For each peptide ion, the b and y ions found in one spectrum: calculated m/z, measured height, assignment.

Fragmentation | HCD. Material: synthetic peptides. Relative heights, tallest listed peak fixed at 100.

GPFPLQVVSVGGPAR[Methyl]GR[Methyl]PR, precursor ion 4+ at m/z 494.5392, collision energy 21
• (155.08 14) = b2+
• (302.15 12) = b3+
• (379.89 2) = y11+++
• (412.91 1) = y12+++
• (419.26 7) = y7++
• (445.94 1) = y13+++
• (447.77 1) = y8++
• (476.28 6) = y9++
• (488.62 2) = y14+++
• (525.82 2) = y10++
• (526.32 3) = y15+++
• (558.67 100) = y16+++
• (569.33 13) = y11++
• (607.69 38) = y17+++
• (618.87 5) = y12++
• (640.35 2) = b6+
• (668.40 3) = y13++
• (732.43 3) = y14++
• (739.41 3) = b7+

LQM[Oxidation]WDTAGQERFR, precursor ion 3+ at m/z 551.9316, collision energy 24
• (242.15 23) = b2+
• (389.19 6) = b3+
• (396.71 1) = y6++
• (432.23 2) = y7++
• (482.75 10) = y8++
• (633.30 35) = y10++
• (706.82 100) = y11++
• (770.85 8) = y12++

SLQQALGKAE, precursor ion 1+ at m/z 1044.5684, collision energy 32
• (201.12 13) = b2+
• (329.18 31) = b3+
• (347.19 16) = y3+
• (404.21 45) = y4+
• (457.24 37) = b4+
• (517.30 41) = y5+
• (528.28 100) = b5+
• (588.34 36) = y6+
• (641.36 29) = b6+
• (698.38 20) = b7+
• (716.39 10) = y7+
• (826.48 15) = b8+
• (897.52 61) = b9+

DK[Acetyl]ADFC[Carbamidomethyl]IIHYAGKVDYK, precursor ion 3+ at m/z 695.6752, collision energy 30
• (147.11 23) = y1+
• (286.14 63) = b2+
• (310.18 39) = y2+
• (357.18 17) = b3+
• (425.20 9) = y3+
• (524.27 3) = y4+
• (540.78 12) = y9++
• (597.32 3) = y10++
• (709.39 9) = y6+
• (733.88 10) = y12++
• (780.43 12) = y7+
• (807.41 20) = y13++
• (864.92 28) = y14++
• (900.44 100) = y15++
• (943.49 14) = y8+
• (1080.55 26) = y9+
• (1193.63 12) = y10+

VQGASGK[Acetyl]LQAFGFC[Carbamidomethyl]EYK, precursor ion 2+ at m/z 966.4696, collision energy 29
• (147.11 10) = y1+
• (228.13 59) = b2+
• (285.16 53) = b3+
• (310.18 28) = y2+
• (356.19 19) = b4+
• (439.22 11) = y3+
• (443.22 19) = b5+
• (500.25 3) = b6+
• (599.25 44) = y4+
• (667.35 8) = b13++
• (670.35 18) = b7+
• (746.32 16) = y5+
• (783.44 11) = b8+
• (803.34 95) = y6+
• (852.91 7) = y15++
• (911.49 9) = b9+
• (916.94 7) = y16++
• (950.41 80) = y7+
• (982.53 6) = b10+
• (1021.44 100) = y8+
• (1129.60 5) = b11+
• (1149.50 69) = y9+
• (1262.59 91) = y10+
• (1432.69 12) = y11+
• (1489.71 40) = y12+
• (1576.75 43) = y13+
• (1647.78 7) = y14+
• (1704.81 35) = y15+

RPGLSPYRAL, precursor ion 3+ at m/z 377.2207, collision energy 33
• (132.10 7) = y1+
• (203.14 2) = y2+
• (254.16 10) = b2+
• (256.15 3) = b5++
• (310.18 26) = y5++
• (311.18 57) = b3+
• (359.24 14) = y3+
• (424.27 65) = b4+
• (464.26 2) = b8++
• (511.30 17) = b5+
• (522.30 73) = y4+
• (619.36 100) = y5+
• (706.39 8) = y6+